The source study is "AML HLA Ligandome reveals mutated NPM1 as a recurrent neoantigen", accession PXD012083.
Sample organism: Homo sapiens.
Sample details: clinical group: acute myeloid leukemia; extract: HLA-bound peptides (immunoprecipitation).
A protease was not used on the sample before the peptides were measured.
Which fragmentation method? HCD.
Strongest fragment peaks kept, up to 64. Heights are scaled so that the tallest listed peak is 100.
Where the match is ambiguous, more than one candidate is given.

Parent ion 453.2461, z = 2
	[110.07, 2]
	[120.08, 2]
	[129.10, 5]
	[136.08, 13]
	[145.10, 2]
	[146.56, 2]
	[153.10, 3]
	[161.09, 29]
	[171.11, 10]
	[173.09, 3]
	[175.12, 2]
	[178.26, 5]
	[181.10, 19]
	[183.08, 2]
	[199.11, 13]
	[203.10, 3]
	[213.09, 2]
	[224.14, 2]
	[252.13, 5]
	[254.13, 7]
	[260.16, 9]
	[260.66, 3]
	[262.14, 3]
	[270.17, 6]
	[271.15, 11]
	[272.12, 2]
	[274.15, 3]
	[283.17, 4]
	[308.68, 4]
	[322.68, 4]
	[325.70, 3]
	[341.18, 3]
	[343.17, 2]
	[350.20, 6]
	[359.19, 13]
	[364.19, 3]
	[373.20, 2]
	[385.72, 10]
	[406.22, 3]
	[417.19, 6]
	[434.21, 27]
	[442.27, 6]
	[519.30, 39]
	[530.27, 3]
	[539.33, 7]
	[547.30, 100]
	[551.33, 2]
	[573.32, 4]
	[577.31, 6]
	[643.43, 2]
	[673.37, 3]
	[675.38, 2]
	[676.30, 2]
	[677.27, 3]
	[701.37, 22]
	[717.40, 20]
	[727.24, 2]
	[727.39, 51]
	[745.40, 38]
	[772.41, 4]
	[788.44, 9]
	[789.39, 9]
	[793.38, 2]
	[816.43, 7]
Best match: NRYIPTAA, 0.99
Mods: none; Molecular formula: C40H64N12O12; Theoretical neutral mass: 904.4767 Da; Matched intensity: 73%; Observed mass: 904.478 Da; Stretches of unproven order: N1-R2
Ions assigned: y2 +AA (161.09) | y3 +T (262.14) | y4 +P (359.19) | b2 +NR (271.15) | b3 +Y (434.21) | b4 +I (547.30) | b4++ (274.15) | b5++ +P (322.68) | b6 +T (745.40) | b6++ (373.20) | b7 +A (816.43) | y4-H2O (341.18) | b2-NH3 (254.13) | b3-NH3 (417.19) | b4-NH3 (530.27) | b6-H2O (727.39) | b6-H2O++ (364.19) | a3 (406.22) | a4 (519.30) | a6 (717.40) | a7 (788.44) | internal TA-CO (145.10) | internal PT-CO (171.11) | internal TA (173.09) | internal PT-H2O (181.10) | internal PT (199.11) | imm Y (136.08)